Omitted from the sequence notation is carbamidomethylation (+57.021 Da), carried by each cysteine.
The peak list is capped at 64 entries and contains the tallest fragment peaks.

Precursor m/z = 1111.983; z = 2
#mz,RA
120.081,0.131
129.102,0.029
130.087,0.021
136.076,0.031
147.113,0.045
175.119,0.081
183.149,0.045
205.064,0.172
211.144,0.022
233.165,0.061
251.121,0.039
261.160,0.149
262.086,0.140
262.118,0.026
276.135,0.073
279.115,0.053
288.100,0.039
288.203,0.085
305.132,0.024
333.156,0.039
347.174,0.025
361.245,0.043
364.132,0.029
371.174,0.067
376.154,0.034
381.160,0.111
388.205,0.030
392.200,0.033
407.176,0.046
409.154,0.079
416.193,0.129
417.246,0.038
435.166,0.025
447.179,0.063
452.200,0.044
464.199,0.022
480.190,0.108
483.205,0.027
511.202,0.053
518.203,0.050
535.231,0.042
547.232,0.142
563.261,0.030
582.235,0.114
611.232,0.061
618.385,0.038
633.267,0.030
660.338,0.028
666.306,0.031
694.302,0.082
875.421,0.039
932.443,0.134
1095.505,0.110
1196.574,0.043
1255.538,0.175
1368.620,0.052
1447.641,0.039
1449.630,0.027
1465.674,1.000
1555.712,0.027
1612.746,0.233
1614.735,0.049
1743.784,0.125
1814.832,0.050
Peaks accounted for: imm F (120.08) | imm Y (136.08) | y1 (175.12) | int. PI-CO (183.15) | b2 (205.06) | int. PI (211.14) | int. MF-CO (251.12) | b3 (262.09) | int. GGF (262.12) | int. GFA (276.14) | int. MF (279.12) | y2 (288.20) | int. GGFA (333.16) | int. PIC (371.17) | a4 (381.16) | int. GFAM (407.18) | b4 (409.15) | b5-CH4SO (416.19) | y3 (417.25) | a5 (452.20) | b5 (480.19) | b6-CH4SO (547.23) | b6 (611.23) | y5 (660.34) | b7-CH4SO (694.30) | y7 (875.42) | y8 (932.44) | y9 (1095.51) | y10 (1255.54) | y11 (1368.62) | y12 (1465.67) | y13 (1612.75) | y14 (1743.78) | y15 (1814.83)
Sequence: M(ox)GGFAMFPICYGSQNEELR
Estimated confidence: 99%
Theoretical neutral mass: 2221.9595 Da

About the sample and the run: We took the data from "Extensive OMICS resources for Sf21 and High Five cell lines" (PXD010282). The study covers Spodoptera frugiperda and Trichoplusia ni. Experimental condition: strain: Sf21; material: cells; extract: tryptic peptides, high pH reversed-phase prefractionated; method: MaxQuant Andromeda peak list, HCD FTMS. The digestion used trypsin. Where isotope peaks gave a fragment's charge, it was converted to its singly charged m/z.